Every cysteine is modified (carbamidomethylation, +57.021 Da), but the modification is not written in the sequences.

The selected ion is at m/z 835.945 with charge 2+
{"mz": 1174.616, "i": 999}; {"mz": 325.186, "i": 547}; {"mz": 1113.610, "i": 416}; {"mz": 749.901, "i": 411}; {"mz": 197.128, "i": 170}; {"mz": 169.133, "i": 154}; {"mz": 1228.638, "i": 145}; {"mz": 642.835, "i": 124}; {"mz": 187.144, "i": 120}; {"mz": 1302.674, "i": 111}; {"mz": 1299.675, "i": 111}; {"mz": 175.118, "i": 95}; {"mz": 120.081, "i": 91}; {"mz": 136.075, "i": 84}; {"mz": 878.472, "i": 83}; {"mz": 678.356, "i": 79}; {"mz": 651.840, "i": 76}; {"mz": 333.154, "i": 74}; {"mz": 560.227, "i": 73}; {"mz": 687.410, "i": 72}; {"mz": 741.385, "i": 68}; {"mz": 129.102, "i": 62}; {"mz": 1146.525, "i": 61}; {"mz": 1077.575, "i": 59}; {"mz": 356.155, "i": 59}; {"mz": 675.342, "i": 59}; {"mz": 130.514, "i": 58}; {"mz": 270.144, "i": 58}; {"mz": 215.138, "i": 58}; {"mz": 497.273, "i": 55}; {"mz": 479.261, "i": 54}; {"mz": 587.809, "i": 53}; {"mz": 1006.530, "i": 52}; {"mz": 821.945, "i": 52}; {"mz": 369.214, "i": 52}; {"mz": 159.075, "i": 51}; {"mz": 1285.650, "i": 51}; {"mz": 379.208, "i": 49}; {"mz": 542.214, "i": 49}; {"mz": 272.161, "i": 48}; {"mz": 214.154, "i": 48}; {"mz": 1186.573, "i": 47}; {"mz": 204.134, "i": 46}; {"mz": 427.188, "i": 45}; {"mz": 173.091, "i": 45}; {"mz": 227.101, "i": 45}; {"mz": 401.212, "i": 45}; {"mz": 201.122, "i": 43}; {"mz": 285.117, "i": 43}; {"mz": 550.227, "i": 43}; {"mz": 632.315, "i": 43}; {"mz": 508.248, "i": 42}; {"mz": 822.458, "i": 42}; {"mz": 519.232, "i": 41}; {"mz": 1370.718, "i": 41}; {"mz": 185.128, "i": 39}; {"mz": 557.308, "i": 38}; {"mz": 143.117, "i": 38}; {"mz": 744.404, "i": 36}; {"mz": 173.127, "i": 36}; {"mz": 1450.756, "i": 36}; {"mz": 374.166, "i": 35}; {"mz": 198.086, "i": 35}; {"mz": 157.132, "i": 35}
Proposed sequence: TAPVQPAQSLGIEGFR (99%)
PTMs: none
Molecular formula: C74H119N21O23
Monoisotopic mass: 1669.8788 Da
Cleavages seen: 11 of 15
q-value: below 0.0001
Observed mass: 1669.875 Da
Stretches of unproven order: T1-A2, S9-L10, G11-I12, G14-F15
Peak identities: 175.118 (y1 +R), 379.208 (y3 +GF), 508.248 (y4 +E), 678.356 (y6 +GI), 878.472 (y8 +SL), 1006.530 (y9 +Q), 1077.575 (y10 +A), 1174.616 (y11 +P), 587.809 (y11^2), 1302.674 (y12 +Q), 651.840 (y12^2), 749.901 (y14^2 +PV), 173.091 (b2 +TA), 270.144 (b3 +P), 369.214 (b4 +V), 497.273 (b5 +Q), 1285.650 (y12-17), 642.835 (y12-18^2), 741.385 (y14-17^2), 479.261 (b5-18), 169.133 (int. PV-28), 173.127 (int. SL-28), 197.128 (int. PV), 201.122 (int. SL), 325.186 (int. PVQ), 120.081 (imm F)

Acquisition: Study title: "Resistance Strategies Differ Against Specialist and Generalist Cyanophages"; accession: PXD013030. Sample conditions: organism: Synechococcus; treatment: cyanophage infection. Proteolysis was carried out with trypsin. Fragmentation: HCD; instrument: Q Exactive.